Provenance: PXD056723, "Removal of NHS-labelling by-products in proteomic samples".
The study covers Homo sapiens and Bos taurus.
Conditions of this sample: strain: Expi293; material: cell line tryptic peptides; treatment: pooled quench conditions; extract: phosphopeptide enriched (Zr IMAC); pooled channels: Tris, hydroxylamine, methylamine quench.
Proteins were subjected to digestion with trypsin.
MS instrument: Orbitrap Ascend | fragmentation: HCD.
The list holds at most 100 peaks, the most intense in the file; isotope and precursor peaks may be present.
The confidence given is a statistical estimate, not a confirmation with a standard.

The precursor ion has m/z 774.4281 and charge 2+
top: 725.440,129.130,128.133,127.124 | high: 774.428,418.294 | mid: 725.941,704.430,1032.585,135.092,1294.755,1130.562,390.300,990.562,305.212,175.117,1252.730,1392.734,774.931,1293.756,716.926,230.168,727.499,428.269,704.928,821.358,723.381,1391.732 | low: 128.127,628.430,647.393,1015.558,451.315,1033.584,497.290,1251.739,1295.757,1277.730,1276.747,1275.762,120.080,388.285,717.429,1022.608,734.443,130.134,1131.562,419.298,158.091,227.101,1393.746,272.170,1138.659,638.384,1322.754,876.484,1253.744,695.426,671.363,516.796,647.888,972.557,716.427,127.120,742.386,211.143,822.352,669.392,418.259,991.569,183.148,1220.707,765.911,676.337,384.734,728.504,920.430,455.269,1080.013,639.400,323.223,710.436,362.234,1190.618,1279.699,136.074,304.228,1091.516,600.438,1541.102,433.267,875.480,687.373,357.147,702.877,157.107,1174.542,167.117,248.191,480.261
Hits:
* [+304.2071]-LPLVPES[+79.9663]PRR (99%)
Formula: C60[13C]7H116N17[15N]2O20P; Calculated mass: 1546.8557 Da; Precursor error: -9.1 ppm; Matched intensity: 73%
Peak identities: 127.12 reporter, 127.12 reporter, 128.13 reporter, 128.13 reporter, 129.13 reporter, 130.13 reporter, 157.11 y1-H2O+, 158.09 y1-NH3+, 175.12 y1+, 183.15 int PL-CO, 211.14 int PL, 227.10 int PE, 305.21 tag ion, 390.30 a1+, 418.29 b1+, 419.30 b1+ 13C, 428.27 y3+, 497.29 y4-H3PO4+, 516.80 y9-H3PO4++, 600.44 a3+, 628.43 b3+, 638.38 b9-H3PO4++, 687.37 b9++, 723.38 y6-H3PO4+, 725.44 precursor-H3PO4++, 725.94 precursor-H3PO4++ 13C, 727.50 b4+, 728.50 b4+ 13C, 765.91 precursor-NH3++, 774.43 precursor++, 774.93 precursor++ 13C, 821.36 y6+, 920.43 y7+, 1022.61 b7-H3PO4+, 1032.59 y9-H3PO4+, 1033.58 y9-H3PO4+ 13C, 1130.56 y9+, 1131.56 y9+ 13C, 1275.76 b9-H3PO4+